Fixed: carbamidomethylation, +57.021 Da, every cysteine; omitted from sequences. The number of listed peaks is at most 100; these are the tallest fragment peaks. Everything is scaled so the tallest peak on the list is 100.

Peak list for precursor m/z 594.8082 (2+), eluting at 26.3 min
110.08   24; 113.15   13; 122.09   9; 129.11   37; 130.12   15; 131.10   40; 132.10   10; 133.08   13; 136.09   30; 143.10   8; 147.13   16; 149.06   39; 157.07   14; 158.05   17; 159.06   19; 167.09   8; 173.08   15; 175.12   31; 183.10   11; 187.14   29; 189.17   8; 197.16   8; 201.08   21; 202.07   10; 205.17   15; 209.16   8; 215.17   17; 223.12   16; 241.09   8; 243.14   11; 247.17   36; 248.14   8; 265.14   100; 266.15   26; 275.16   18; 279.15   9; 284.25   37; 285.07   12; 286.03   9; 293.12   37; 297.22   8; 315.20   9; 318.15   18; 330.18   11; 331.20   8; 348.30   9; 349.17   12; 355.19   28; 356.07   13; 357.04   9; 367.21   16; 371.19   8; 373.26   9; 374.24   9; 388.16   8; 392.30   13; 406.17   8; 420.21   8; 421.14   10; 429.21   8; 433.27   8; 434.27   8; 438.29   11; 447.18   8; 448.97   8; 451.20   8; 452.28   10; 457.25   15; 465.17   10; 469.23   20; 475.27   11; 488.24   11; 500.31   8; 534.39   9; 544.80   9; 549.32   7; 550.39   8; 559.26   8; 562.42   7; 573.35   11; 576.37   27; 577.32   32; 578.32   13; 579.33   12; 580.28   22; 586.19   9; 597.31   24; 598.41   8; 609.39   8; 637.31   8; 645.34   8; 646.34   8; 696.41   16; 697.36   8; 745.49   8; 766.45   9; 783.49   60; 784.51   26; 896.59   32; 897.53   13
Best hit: EYLSVQNAHK
Reliability: 99%
Mods: none
Theoretical neutral mass: 1187.5935 Da
Mass error: +7.0 ppm
Share of listed intensity explained: 38%
Cleavages seen: 8 of 9
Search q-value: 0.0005
Source protein: Ubiquinol-cytochrome c reductase complex 14 kDa protein (Tb10.70.2970, Q38BH2)
Protein positions: 32-41
Neutral mass: 1187.602 Da
Fragment ions:
ion	m/z
imm(H)	110.08
y1-H2O	129.11
imm(Y)	136.09
y1	147.13
a2	265.14
b2-H2O	275.16
y2	284.25
b2	293.12
y3	355.19
b3-H2O	388.16
b3	406.17
y4-H2O	451.20
y4-NH3	452.28
y4	469.23
b4-H2O	475.27
y5-NH3	580.28
y5	597.31
y5 iso1	598.41
y6	696.41
y6 iso1	697.36
y7	783.49
y7 iso1	784.51
y8	896.59
y8 iso1	897.53

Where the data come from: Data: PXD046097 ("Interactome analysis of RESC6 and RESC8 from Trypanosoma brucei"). The specimen is from Trypanosoma brucei. Sample details: strain: procyclic form 29-13; material: mitochondrial extract; extract: streptavidin pulldown of biotinylated proteins; genotype: RESC6-TurboID, RESC14 RNAi. Proteins were proteolysed with trypsin. Instrument and fragmentation method: Orbitrap Fusion Lumos, HCD. Fragment masses are of low resolution, good to about 0.5 m/z.